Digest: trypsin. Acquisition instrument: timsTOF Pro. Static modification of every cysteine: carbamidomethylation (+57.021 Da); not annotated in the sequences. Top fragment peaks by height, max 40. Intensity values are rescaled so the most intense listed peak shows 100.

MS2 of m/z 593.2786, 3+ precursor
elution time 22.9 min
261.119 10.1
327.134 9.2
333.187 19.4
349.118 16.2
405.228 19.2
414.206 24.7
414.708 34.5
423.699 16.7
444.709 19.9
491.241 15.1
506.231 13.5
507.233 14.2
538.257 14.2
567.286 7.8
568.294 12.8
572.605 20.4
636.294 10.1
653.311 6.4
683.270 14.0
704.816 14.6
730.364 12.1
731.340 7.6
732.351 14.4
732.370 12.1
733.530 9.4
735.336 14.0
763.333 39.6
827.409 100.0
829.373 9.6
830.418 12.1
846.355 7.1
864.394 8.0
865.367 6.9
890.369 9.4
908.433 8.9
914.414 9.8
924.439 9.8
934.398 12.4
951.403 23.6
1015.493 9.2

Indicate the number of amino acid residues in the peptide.
15 residues.

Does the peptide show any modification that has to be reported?
No, none to report.

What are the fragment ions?
327.134: YY internal
333.187: y3
414.206: y7 2+
423.699: b7-H2O 2+
506.231: b4
567.286: y5
730.364: y6
735.336: a6
763.333: b6
827.409: y7
864.394: b7
934.398: b8-NH3
951.403: b8
1015.493: y9

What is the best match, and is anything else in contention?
{"ARYDEQTSPYYAASR": 0.99}

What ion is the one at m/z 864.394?
Peak at m/z 864.394, assigned b7: the first 7 residues (ARYDEQT), charge 1+.

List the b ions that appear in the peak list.
b4, b6, b7 and b8.

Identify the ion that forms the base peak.
m/z 827.409 is identified as y7, representing the last 7 residues (PYYAASR), charge 1+.